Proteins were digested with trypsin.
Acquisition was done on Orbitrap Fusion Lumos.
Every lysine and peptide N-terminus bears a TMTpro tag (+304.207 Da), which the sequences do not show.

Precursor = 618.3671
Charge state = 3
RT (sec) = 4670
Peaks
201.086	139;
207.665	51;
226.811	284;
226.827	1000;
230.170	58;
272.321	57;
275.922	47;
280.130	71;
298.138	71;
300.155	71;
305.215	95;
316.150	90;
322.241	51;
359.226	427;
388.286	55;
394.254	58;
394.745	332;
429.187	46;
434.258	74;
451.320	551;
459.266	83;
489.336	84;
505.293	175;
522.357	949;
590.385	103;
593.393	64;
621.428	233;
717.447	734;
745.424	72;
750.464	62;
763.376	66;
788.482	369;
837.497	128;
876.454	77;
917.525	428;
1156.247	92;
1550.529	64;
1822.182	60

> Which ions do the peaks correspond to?
- y_1 +K, 451.320
- y_2 +A, 522.357
- y_3 +V, 621.428
- y_4 +E, 750.464
- y_5 +S, 837.497
- b_1 +Q[Deamidated], 434.258
- b_2 +A, 505.293
- b_4 +IV, 717.447
- b_5 +A, 788.482
- b_6 +E, 917.525
- a_3, 590.385
- int. AE, 201.086
- int. EVS-H2O, 298.138
- int. VAE, 300.155
- int. EVS, 316.150
- cleaved tag, 305.215

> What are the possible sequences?
Q[Deamidated]AIVAEVSEVAK, 99%